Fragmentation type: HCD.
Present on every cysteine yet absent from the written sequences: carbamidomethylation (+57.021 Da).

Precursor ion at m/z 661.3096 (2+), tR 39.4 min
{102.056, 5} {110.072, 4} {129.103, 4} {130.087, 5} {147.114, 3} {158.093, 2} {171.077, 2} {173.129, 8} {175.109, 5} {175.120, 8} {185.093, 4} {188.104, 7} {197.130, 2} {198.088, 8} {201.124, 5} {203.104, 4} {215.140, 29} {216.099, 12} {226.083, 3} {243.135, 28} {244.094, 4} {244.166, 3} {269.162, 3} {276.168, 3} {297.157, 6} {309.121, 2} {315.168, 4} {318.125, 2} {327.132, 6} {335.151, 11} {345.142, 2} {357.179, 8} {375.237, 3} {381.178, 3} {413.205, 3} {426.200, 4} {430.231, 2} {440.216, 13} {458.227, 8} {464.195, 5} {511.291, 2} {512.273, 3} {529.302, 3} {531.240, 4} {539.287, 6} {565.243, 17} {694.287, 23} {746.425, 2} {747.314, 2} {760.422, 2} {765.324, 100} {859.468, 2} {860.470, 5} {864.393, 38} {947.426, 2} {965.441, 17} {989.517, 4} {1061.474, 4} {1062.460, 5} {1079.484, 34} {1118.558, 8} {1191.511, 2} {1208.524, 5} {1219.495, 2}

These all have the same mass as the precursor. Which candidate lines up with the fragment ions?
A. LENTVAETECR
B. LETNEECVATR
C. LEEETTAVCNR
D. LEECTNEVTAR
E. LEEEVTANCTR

A fits best.

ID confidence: 0.99
Peak identities: 765.324 [y6], 864.393 [y7], 1079.484 [y9], 215.140 [a2], 243.135 [b2], 694.287 [y5], 965.441 [y8], 565.243 [y4], 440.216 [b4-H2O], 216.099 [internal-NT], 335.151 [y2], 175.120 [y1], 173.129 [internal-TV-CO], 458.227 [b4], 357.179 [b3], 198.088 [internal-NT-H2O], 188.104 [internal-NT-CO], 327.132 [internal-ENT-H2O], 539.287 [b5-H2O], 297.157 [internal-NTV-H2O], 201.124 [internal-TV], 1062.460 [y9-NH3], 464.195 [y3], 1208.524 [y10], 102.056 [imm(E)], 531.240 [y9-H2O++], 1061.474 [y9-H2O], 315.168 [internal-NTV], 244.094 [internal-EN], 226.083 [internal-EN-H2O], 747.314 [y6-H2O], 318.125 [y2-NH3], 947.426 [y8-H2O], 430.231 [a4], 345.142 [internal-ENT], 1191.511 [y10-NH3], 158.093 [y1-NH3]